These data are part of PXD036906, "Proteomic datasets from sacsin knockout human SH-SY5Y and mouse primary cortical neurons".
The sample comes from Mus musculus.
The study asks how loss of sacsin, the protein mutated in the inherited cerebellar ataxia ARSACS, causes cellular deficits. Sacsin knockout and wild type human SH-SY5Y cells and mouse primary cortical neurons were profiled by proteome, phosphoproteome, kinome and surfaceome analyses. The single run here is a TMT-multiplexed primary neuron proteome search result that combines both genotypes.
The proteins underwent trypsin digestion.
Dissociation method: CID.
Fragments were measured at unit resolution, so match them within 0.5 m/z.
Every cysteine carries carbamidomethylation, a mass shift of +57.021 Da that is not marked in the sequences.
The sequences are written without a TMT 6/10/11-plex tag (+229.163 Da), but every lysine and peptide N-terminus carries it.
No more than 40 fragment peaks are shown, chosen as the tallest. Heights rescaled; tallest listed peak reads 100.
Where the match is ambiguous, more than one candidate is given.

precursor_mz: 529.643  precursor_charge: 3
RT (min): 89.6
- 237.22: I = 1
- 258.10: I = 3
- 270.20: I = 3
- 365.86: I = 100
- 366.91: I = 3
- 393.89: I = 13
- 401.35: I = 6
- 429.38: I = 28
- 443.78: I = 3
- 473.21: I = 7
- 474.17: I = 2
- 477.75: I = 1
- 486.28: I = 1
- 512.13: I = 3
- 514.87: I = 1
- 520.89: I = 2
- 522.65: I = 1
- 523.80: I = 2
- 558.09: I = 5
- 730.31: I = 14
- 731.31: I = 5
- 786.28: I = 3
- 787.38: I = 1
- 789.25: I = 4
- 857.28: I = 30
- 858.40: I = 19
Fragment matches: 365.86: y4++, 393.89: b6++, 401.35: y5++, 429.38: b7++, 473.21: y2, 474.17: y2 M+1, 520.89: y8++, 730.31: y4, 731.31: y4 M+1, 786.28: b6, 787.38: b6 M+1, 857.28: b7, 858.40: b7 M+1
Match: FGLPAAAPCPK - 90%
Modifications: only the fixed ones
Theoretical neutral mass: 1585.9056 Da
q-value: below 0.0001
Organism: Mus musculus
Observed mass: 1585.907 Da